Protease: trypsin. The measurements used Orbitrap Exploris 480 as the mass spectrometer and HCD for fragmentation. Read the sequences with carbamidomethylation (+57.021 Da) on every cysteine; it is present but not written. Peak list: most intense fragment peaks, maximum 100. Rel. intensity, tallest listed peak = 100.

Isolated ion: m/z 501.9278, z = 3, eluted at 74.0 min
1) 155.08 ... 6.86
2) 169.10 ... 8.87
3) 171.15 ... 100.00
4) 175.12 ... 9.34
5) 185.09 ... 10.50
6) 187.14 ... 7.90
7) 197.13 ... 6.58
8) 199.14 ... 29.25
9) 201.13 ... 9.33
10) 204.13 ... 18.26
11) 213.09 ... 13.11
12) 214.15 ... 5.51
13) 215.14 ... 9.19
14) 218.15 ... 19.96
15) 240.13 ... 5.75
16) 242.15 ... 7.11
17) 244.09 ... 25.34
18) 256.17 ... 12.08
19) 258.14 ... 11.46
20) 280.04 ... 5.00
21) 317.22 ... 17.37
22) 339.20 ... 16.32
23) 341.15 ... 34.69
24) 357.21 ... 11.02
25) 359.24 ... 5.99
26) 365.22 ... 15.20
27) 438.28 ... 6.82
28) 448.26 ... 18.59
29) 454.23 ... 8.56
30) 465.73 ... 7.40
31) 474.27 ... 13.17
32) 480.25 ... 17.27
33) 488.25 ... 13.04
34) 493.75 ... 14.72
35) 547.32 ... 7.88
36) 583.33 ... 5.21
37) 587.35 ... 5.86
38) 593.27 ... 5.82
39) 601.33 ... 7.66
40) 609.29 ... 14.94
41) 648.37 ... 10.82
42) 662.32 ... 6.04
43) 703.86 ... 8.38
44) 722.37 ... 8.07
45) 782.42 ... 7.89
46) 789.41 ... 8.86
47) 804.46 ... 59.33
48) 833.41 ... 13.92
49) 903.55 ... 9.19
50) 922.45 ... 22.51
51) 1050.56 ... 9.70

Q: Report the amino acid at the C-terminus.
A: K, lysine.

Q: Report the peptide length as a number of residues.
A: 13 residues long.

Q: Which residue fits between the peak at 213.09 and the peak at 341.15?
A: For a gap of 128.06, the match is glutamine (Q), with residue mass 128.06.

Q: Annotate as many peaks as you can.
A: y2 +AK = 218.15, y3 +F = 365.22, y4 +D = 480.25, y5 +E = 609.29, y6 +I = 722.37, y8 +AE = 922.45, y9 +K = 1050.56, y12++ +DQI = 703.86, b2 +PD = 213.09, b3 +Q = 341.15, b4 +I = 454.23, y2-NH3 = 201.13, y7-H2O = 833.41, a2 = 185.09

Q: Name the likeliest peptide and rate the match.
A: PDQIKAEIEDFAK [firm, 99%]

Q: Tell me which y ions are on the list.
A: y2, y3, y4, y5, y6, y8, y9 and y12.